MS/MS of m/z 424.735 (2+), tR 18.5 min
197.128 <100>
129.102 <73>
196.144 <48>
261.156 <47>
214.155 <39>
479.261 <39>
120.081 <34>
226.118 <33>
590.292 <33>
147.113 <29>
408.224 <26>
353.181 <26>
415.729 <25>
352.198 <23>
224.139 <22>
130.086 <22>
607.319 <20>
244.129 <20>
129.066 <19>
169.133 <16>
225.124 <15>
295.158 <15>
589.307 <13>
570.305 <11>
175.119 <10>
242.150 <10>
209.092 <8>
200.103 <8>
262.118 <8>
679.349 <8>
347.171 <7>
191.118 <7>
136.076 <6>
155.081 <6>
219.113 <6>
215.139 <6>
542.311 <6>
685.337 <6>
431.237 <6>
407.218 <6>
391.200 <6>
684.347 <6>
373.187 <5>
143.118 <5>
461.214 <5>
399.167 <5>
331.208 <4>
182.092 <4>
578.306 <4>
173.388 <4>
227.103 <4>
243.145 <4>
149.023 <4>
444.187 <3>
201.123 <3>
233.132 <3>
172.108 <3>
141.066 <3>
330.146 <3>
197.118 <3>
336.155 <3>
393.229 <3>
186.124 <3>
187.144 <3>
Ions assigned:
  120.081 imm(F)
  129.102 y_1-H2O+
  130.086 y_1-NH3+
  147.113 y_1+
  172.108 internal QA-CO
  191.118 internal AF-CO
  200.103 internal QA
  214.155 a_2+
  219.113 internal AF
  224.139 b_2-H2O+
  225.124 b_2-NH3+
  242.150 b_2+
  243.145 y_2-H2O+
  244.129 y_2-NH3+
  261.156 y_2+
  262.118 internal FN
  347.171 internal QAF
  352.198 b_3-H2O+
  353.181 b_3-NH3+
  391.200 y_3-NH3+
  408.224 y_3+
  415.729 prec-H2O++
  461.214 internal QAFN
  479.261 y_4+
  570.305 b_5-H2O+
  590.292 y_5-NH3+
  607.319 y_5+
  684.347 b_6-H2O+
Candidates:
1. QIQAFNK	confident
Formula: C38H61N11O11; Matched intensity: 60%; Cleavages seen: 5 of 6; Neutral mass: 847.455 Da; Order not fixed by the main ion series: Q1-I2

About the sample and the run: Enzymatic digestion was performed using trypsin. Precursors were fragmented using HCD; instrument: Orbitrap Fusion.